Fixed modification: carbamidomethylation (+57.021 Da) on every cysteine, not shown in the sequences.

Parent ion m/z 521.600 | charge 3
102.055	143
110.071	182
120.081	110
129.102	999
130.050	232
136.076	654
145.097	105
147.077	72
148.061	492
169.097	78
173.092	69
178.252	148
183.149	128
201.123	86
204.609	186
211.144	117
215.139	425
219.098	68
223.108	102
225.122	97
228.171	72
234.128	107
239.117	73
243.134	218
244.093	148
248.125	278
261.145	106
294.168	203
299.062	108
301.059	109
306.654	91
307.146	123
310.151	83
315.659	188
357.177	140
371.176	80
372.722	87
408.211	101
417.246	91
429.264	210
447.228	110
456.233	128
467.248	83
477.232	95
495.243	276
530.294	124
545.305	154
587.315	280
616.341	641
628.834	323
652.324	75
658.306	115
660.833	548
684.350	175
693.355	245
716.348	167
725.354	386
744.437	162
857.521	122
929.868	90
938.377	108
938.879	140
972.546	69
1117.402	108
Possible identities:
* LEM[+15.9949]NSDLKAQLRE: very strong
PTMs: oxidation on M3
Explained intensity: 45%
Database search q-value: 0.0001
From protein: Small ribosomal subunit protein eS7 (RPS7, P62081)
Protein positions: 30-42
Organism: Homo sapiens
Measured neutral mass: 1561.778 Da
Fragment matches: [(616.341, "y5"), (660.833, "y11^2"), (148.061, "y1"), (215.139, "a2"), (725.354, "y12^2"), (628.834, "y11-CH4SO^2"), (587.315, "y10^2"), (693.355, "y12-CH4SO^2"), (130.050, "y1-H2O"), (243.134, "b2"), (429.264, "y7^2"), (716.348, "y12-H2O^2"), (744.437, "y6"), (545.305, "y4"), (102.055, "imm. E"), (530.294, "y9^2"), (857.521, "y7"), (225.122, "b2-H2O"), (417.246, "y3"), (372.722, "y6^2"), (652.324, "y11-NH3^2"), (972.546, "y8")]

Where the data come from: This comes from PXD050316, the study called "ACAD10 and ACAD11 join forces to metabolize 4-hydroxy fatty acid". The sample material stems from Homo sapiens. The sample: material: cell lysate affinity pull-down; extract: anti-HA pull-down. Proteolysis: Glu-C. Tandem mass spectra were obtained on Orbitrap Fusion Lumos by means of HCD fragmentation.